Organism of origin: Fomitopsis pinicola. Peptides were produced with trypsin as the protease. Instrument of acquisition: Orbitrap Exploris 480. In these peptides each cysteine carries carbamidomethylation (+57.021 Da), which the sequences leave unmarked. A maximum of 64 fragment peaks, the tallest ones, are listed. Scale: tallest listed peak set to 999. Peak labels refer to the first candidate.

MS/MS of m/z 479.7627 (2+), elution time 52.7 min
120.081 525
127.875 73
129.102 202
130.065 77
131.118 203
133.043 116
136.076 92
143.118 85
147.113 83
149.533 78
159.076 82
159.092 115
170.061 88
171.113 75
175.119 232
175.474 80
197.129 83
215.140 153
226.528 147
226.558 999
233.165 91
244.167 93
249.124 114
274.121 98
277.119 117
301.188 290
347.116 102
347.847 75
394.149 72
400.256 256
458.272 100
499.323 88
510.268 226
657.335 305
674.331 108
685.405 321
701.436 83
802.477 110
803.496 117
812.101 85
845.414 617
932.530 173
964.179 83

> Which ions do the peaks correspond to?
147.113 y1, 244.167 y2, 301.188 y3, 400.256 y4, 499.323 y5, 685.405 y6, 274.121 b2, 129.102 y1-H2O, 133.043 immonium C(cam), 159.092 immonium W

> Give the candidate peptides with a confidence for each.
ICWVVGPK
Est. probability: 99%

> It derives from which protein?
PLP-dependent transferase (DAEQUDRAFT_709521, A0A165QQI0, Daedalea quercina), residues 301 to 308; the same sequence is also encoded elsewhere (other genes: 1).

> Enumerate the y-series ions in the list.
y1, y2, y3, y4, y5 and y6.

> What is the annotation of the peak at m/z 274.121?
m/z 274.121 is labelled b2, which refers to the first 2 residues (IC), charge 1+.